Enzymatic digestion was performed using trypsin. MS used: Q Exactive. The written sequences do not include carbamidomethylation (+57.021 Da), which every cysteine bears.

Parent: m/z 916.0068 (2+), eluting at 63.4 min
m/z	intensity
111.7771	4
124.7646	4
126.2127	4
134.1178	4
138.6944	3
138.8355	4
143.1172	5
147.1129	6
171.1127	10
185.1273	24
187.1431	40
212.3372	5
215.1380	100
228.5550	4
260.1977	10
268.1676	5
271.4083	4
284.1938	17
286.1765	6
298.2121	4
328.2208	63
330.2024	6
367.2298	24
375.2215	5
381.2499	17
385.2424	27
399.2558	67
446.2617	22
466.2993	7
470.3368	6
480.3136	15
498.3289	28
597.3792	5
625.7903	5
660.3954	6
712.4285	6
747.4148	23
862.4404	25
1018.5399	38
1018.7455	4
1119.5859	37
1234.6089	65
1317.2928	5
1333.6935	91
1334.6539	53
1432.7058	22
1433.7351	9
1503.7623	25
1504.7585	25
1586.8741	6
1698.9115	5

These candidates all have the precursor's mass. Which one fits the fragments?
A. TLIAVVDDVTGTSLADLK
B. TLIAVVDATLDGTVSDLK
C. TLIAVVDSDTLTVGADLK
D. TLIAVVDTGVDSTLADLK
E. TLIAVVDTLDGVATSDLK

D.

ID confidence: very strong
Annotation: {"143.1172": "internal AV-CO", "147.1129": "y1", "171.1127": "internal AV", "185.1273": "internal IA", "187.1431": "a2", "215.1380": "b2", "260.1977": "y2", "284.1938": "internal IAV", "286.1765": "internal TLA", "298.2121": "internal LIA", "328.2208": "b3", "375.2215": "y3", "381.2499": "b4-H2O", "399.2558": "b4", "446.2617": "y4", "480.3136": "b5-H2O", "498.3289": "b5", "660.3954": "y6", "712.4285": "b7", "747.4148": "y7", "862.4404": "y8", "1018.5399": "y10", "1119.5859": "y11", "1234.6089": "y12", "1333.6935": "y13", "1503.7623": "y15", "1504.7585": "y15 M+1"}